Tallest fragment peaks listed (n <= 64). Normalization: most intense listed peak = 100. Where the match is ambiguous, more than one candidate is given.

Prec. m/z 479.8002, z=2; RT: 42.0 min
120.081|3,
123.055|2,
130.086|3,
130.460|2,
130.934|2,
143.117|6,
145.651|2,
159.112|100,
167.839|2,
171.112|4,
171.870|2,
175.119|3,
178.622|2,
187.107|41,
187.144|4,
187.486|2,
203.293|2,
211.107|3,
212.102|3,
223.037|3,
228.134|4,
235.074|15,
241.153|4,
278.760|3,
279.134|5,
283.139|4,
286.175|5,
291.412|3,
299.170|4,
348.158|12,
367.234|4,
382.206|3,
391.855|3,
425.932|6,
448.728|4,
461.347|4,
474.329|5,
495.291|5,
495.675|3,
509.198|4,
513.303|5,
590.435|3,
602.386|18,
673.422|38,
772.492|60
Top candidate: SVVAQTLLK - 99%
Modifications: none
Molecular formula: C43H79N11O13
Calculated mass: 957.5859 Da
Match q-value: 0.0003
From protein: Twitching motility protein PilT (THSYN_20365, A0A2K8UBW8)
Protein positions: 262-270
Organism: Candidatus Thiodictyon
Order taken from the database: S1-V2, T6-K9
Fragment ions: {"474.329": "y4", "602.386": "y5", "673.422": "y6", "772.492": "y7", "187.107": "b2", "286.175": "b3", "130.086": "y1-17", "159.112": "a2", "143.117": "internal-VA-28", "171.112": "internal-VA", "299.170": "internal-VAQ"}

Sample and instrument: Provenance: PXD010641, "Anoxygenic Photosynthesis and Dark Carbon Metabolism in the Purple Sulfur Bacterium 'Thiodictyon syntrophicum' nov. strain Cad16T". The origin of the sample is Candidatus Thiodictyon syntrophicum str. Cad16. Experimental condition: strain: Cad16T; genome: GCA_002813775.1; material: cells from in situ dialysis bag culture; medium: autotrophic Pfennig's medium II; setting: Lake Cadagno chemocline, in situ. Proteolysis was carried out with trypsin. Acquisition: HCD on Q Exactive.